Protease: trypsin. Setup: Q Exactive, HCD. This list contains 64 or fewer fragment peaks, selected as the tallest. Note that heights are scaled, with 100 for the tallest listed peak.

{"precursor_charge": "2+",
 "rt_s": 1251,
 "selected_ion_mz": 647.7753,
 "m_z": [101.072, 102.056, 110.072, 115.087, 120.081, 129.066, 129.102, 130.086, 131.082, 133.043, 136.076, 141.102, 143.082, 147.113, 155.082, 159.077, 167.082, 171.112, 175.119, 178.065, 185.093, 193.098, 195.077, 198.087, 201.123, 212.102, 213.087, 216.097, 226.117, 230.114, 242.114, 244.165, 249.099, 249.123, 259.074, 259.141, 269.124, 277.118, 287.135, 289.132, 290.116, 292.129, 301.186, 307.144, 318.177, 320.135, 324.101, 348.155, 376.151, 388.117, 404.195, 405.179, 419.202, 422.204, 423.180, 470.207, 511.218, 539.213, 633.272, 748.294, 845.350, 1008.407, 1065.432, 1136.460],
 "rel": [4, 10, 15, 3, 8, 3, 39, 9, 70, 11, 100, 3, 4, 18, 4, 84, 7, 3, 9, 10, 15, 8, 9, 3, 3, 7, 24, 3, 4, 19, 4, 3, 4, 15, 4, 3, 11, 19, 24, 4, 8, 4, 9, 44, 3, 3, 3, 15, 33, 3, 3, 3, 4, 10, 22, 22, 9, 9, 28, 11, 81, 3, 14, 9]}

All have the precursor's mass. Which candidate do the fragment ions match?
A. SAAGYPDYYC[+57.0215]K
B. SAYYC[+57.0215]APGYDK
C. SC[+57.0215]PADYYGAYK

Select A (SAAGYPDYYC[+57.0215]K).

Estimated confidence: firm
Matched peaks:
ion	m/z
y1	147.113
y2	307.144
y3	470.207
y4	633.272
y5	748.294
y6	845.350
y6++	423.180
y7	1008.407
y8	1065.432
y9	1136.460
b2	159.077
b3	230.114
b4	287.135
y1-H2O	129.102
y1-NH3	130.086
y2-H2O	289.132
y2-NH3	290.116
b3-H2O	212.102
b4-H2O	269.124
a2	131.082
a4	259.141
AG-CO internal	101.072
AA-CO internal	115.087
AG internal	129.066
AA internal	143.082
PD-CO internal	185.093
PD internal	213.087
AGY internal	292.129
YC[+57.0215] internal	324.101
YPD internal	376.151
YPDY internal	539.213
imm. C(cam)	133.043
imm. Y	136.076